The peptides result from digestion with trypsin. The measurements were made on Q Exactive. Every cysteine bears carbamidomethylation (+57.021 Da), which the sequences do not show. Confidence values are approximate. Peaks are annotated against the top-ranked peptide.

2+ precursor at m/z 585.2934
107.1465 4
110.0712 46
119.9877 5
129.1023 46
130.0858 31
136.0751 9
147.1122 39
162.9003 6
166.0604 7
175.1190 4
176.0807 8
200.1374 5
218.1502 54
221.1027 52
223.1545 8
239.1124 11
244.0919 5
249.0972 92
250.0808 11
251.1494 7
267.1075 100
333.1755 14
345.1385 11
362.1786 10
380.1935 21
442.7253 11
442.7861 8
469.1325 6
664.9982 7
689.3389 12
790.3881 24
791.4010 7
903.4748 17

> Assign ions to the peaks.
  110.0712 imm H
  129.1023 y1-H2O
  130.0858 y1-NH3
  147.1122 y1
  200.1374 y2-H2O
  218.1502 y2
  223.1545 int HL-CO
  239.1124 a2
  244.0919 int GEG
  249.0972 b2-H2O
  251.1494 int HL
  267.1075 b2
  333.1755 y3
  345.1385 int TGEG
  362.1786 b3-H2O
  380.1935 b3
  689.3389 y7
  790.3881 y8
  903.4748 y9

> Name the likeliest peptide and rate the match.
EHLTGEGLN(+0.98)AK 0.99

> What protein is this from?
Thioredoxin (HMPREF9195_02120, A0AA87TEA1, Treponema medium), residues 85 to 95.